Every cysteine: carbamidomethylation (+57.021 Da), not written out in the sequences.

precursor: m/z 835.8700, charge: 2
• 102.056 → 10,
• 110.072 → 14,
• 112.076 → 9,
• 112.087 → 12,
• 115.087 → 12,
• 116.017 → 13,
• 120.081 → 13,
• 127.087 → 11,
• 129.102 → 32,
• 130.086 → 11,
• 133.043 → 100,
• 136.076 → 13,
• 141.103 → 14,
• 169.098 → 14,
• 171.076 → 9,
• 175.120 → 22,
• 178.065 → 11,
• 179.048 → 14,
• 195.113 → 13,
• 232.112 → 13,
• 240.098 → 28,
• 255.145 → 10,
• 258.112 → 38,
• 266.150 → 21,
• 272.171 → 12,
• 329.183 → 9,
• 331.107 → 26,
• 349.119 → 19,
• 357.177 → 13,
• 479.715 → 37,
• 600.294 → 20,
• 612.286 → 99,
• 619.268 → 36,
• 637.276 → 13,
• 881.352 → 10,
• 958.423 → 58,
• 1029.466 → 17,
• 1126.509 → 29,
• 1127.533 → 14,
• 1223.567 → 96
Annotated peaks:
175.120: y(1) +R
272.171: y(2) +P
600.294: y(5) +PCA
958.423: y(8) +PCT
479.715: y(8)^2+
1029.466: y(9) +A
1126.509: y(10) +P
1223.567: y(11) +P
612.286: y(11)^2+
349.119: b(3) +TSC
255.145: y(2)-NH3
171.076: b(2)-H2O
331.107: b(3)-H2O
141.103: int PA-CO
169.098: int PA
195.113: int PP
266.150: int PPA
112.087: imm R-NH3
133.043: imm C(cam)
Putative peptide: TSCVPPAPCTPCAPR, 90%
Intensity explained: 65%
Cleavages seen: 8 of 14
Measured neutral mass: 1669.725 Da
Order not fixed by the main ion series: T1-C3, P8-T10, P11-A13

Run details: The origin of the sample is Homo sapiens. Recorded for this sample: material: peripheral blood mononuclear cells; treatment: inflammatory stimulation; extract: nuclear proteins; method: Q Exactive LC-MS/MS. Fragmentation used: HCD.